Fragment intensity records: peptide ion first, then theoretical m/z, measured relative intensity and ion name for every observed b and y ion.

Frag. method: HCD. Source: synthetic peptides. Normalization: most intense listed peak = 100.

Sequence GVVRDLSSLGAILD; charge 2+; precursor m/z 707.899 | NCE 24
[247.129, 67] (y2) | [360.213, 14] (y3) | [412.267, 3] (b4) | [431.250, 2] (y4) | [464.267, 3] (b9++) | [488.271, 6] (y5) |
[492.777, 37] (b10++) | [527.294, 2] (b5) | [528.296, 100] (b11++) | [584.838, 66] (b12++) | [601.356, 3] (y6) | [640.378, 8] (b6) |
[641.380, 20] (b13++) | [688.388, 2] (y7) | [727.410, 6] (b7) | [775.420, 1] (y8) | [814.442, 5] (b8) | [927.526, 14] (b9) |
[984.547, 8] (b10) | [1055.584, 73] (b11) | [1168.668, 52] (b12)

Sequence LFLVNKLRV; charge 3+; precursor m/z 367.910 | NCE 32
[118.086, 13] (y1) | [258.187, 2] (y4++) | [261.160, 28] (b2) | [274.187, 7] (y2) | [315.208, 15] (y5++) | [364.742, 13] (y6++) |
[387.271, 20] (y3) | [421.285, 14] (y7++) | [494.819, 7] (y8++) | [515.366, 21] (y4) | [629.409, 100] (y5) | [728.478, 64] (y6) |
[841.562, 8] (y7)

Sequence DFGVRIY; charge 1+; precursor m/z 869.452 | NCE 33
[182.081, 1] (y1) | [263.103, 5] (b2) | [295.165, 2] (y2) | [320.124, 23] (b3) | [419.193, 8] (b4) | [451.266, 4] (y3) |
[575.294, 22] (b5) | [607.356, 3] (y5) | [688.378, 7] (b6) | [754.425, 100] (y6)

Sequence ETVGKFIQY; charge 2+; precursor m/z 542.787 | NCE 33
[182.081, 100] (y1) | [231.098, 30] (b2) | [310.140, 24] (y2) | [330.166, 2] (b3) | [423.224, 4] (y3) | [515.282, 8] (b5) |
[570.292, 3] (y4) | [662.351, 19] (b6) | [698.387, 8] (y5) | [755.409, 60] (y6) | [775.435, 19] (b7) | [854.477, 33] (y7) |
[903.493, 5] (b8) | [955.525, 2] (y8)

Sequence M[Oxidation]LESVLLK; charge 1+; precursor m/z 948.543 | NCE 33
[147.113, 15] (y1) | [260.197, 23] (y2) | [261.127, 74] (b2) | [373.281, 72] (y3) | [390.169, 100] (b3) | [472.349, 23] (y4) |
[477.201, 46] (b4) | [559.381, 47] (y5) | [576.270, 33] (b5) | [688.424, 25] (y6) | [689.354, 39] (b6) | [801.508, 9] (y7) |
[802.438, 8] (b7)